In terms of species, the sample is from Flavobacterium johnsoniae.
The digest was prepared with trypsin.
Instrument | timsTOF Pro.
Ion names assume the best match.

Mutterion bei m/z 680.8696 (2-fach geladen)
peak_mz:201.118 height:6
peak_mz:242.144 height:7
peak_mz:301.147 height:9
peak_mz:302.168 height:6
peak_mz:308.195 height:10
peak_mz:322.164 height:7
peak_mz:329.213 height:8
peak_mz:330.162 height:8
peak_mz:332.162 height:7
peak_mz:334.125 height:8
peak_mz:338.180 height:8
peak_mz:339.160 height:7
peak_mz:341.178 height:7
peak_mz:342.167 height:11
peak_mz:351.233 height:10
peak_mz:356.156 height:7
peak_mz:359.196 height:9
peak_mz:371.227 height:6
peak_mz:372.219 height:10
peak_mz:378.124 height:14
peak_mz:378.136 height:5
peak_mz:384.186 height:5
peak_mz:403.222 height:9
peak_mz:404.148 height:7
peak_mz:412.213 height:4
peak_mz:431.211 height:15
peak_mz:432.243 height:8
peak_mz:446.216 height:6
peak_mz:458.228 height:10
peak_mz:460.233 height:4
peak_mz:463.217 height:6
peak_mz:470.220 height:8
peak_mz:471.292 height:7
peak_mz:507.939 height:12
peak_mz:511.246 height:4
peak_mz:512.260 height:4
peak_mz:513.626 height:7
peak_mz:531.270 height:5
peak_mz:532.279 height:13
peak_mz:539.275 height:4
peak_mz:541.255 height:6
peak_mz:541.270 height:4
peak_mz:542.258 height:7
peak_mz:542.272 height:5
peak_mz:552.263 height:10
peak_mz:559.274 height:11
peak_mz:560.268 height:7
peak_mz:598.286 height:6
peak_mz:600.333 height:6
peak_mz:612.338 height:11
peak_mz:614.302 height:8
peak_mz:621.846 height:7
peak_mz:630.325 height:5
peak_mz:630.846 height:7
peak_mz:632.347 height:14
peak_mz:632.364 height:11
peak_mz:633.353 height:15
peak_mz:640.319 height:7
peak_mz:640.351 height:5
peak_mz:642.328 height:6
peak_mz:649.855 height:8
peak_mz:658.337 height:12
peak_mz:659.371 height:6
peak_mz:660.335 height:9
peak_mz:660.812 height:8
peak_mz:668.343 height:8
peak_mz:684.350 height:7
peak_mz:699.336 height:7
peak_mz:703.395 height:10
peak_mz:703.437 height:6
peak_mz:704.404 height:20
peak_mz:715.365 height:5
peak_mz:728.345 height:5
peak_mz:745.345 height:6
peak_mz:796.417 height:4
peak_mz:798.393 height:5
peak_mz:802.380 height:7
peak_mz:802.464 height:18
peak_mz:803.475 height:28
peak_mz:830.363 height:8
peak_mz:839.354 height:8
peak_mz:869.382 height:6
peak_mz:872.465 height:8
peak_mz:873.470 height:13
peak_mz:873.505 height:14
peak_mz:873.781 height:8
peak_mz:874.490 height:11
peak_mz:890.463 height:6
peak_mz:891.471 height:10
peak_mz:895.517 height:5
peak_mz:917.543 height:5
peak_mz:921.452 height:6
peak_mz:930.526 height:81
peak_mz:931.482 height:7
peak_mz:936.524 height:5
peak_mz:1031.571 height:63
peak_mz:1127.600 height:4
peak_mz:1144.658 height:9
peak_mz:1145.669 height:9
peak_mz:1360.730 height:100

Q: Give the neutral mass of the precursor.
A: M = (m/z − 1.00728) × 2 = 1359.725 Da.

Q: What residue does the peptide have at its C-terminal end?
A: Lysine (K)

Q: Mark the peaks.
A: y4 (432.243), y6 (632.364), y7 (703.395), y8 (802.464), y9 (873.505), y10 (930.526), y11 (1031.571), y12 (1144.658), b3 (330.162), b4 (431.211), b6 (559.274), b7 (658.337), b5-H2O (470.220), b6-H2O (541.255), b7-H2O (640.319), b9-H2O (798.393), a3 (302.168), precursor (1360.730), internal VASI (371.227), y12 13C (1145.669)

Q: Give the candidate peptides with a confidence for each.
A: TN[Deamidated]LTGAVASIDVAK (95%)

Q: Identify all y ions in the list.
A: y4, y6, y7, y8, y9, y10, y11 and y12.

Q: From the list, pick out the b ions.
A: b3, b4, b6 and b7.